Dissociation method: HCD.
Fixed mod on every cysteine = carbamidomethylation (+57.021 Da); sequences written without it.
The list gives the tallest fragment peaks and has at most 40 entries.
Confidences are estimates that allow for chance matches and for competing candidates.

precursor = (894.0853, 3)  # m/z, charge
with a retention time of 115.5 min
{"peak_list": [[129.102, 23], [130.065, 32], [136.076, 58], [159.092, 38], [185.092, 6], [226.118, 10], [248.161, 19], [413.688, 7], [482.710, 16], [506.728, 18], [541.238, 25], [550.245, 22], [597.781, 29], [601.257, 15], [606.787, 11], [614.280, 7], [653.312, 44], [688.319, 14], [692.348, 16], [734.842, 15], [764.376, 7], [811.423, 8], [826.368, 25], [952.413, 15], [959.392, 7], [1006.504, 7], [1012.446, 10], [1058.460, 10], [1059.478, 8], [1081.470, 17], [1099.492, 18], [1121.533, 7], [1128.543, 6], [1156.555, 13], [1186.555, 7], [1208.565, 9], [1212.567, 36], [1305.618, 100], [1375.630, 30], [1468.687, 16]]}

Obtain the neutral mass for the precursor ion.
Neutral mass = 3 × (m/z − 1.00728) = 2679.234 Da.

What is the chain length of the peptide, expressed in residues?
It contains 23 residues.

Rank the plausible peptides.
ERADEPQWSLYPSDSQVSEEVKT (confidence 0.99)

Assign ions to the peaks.
- y2, 248.161
- y6, 692.348
- y9, 1006.504
- y10, 1121.533
- y11, 1208.565
- y12, 1305.618
- y12++, 653.312
- y13, 1468.687
- y13++, 734.842
- b5, 601.257
- b7, 826.368
- b7++, 413.688
- b8, 1012.446
- b8++, 506.728
- b9++, 550.245
- b10, 1212.567
- b10++, 606.787
- b11, 1375.630
- b11++, 688.319
- b9-H2O, 1081.470
- b9-H2O++, 541.238
- b10-H2O++, 597.781
- internal PS, 185.092
- internal PQ, 226.118
- internal PSDSQV, 614.280
- immonium Y, 136.076
- immonium W, 159.092

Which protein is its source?
Secretogranin-1 (CHGB, P05060), residues 132 to 154.

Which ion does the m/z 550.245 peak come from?
m/z 550.245 is b9++: the first 9 residues (ERADEPQWS), charge 2+.

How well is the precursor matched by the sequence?
m/z (calc) = 894.0839; error = +1.5 ppm.

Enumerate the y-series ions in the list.
y2, y6, y9, y10, y11, y12 and y13.